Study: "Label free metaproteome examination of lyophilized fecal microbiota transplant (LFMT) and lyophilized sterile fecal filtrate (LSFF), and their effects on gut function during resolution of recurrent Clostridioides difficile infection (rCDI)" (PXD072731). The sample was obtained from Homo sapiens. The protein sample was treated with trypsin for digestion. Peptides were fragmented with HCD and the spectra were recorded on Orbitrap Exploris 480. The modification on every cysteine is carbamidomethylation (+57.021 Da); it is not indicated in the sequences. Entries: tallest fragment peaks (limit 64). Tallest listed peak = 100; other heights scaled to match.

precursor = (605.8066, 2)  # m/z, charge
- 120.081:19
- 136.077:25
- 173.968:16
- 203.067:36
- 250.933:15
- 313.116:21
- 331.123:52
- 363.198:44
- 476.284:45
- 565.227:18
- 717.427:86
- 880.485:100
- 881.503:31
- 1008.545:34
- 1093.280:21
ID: SDQYLQISTR, probability 99%
Mods: none | Precursor mass error: -0.3 ppm | Backbone bonds with an ion: 5 of 9 | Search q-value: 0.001 | Neutral mass: 1209.599 Da
Fragment matches: 880.485 y7, 717.427 y6, 331.123 b3, 476.284 y4, 363.198 y3, 203.067 b2, 1008.545 y8, 136.077 immonium Y, 313.116 b3-H2O